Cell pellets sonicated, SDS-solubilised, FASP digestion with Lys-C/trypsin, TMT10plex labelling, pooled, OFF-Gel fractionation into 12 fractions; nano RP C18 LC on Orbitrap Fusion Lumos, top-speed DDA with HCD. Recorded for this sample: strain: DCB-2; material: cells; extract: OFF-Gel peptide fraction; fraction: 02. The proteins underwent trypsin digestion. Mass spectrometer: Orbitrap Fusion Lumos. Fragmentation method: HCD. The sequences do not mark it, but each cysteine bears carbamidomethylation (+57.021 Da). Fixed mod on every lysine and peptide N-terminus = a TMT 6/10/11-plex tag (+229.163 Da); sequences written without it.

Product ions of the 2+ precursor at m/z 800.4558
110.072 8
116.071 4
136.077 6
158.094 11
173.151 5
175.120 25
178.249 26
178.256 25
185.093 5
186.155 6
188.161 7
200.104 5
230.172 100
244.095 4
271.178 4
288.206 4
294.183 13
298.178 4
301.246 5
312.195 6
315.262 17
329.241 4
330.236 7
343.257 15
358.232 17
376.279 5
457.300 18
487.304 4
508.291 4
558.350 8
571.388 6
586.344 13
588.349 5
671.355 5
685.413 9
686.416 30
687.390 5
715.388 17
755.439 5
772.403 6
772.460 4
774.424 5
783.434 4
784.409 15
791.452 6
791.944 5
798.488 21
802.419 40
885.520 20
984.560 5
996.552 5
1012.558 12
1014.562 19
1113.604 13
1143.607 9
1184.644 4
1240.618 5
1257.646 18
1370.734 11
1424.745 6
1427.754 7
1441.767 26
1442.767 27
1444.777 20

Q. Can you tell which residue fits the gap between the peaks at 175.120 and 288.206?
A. Difference 113.086, in line with leucine or isoleucine (L/I) (residue mass 113.084).

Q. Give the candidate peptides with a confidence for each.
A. LNEESPLTAQLR (99%)

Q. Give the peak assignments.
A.
| m/z | ion |
|---|---|
| 230.172 | intact tag |
| 802.419 | b5 |
| 175.120 | y1 |
| 798.488 | y7 |
| 885.520 | y8 |
| 1014.562 | y9 |
| 1257.646 | y11 |
| 457.300 | b2 |
| 715.388 | b4 |
| 315.262 | a1 |
| 343.257 | b1 |
| 784.409 | b5-H2O |
| 586.344 | b3 |
| 1113.604 | b8 |
| 294.183 | int PLT-H2O |
| 1012.558 | b7 |
| 158.094 | y1-NH3 |
| 1143.607 | y10 |
| 558.350 | a3 |
| 312.195 | int PLT |
| 791.452 | parent-H2O^2 |
| 185.093 | int SP |
| 588.349 | y5 |
| 687.390 | a4 |
| 1240.618 | y11-NH3 |
| 200.104 | int AQ |
| 984.560 | a7 |
| 774.424 | a5 |
| 791.944 | parent-NH3^2 |
| 996.552 | y9-H2O |
| 244.095 | int NE |
| 298.178 | int SPL |
| 1184.644 | b9 |
| 288.206 | y2 |
| 271.178 | y2-NH3 |
| 487.304 | y4 |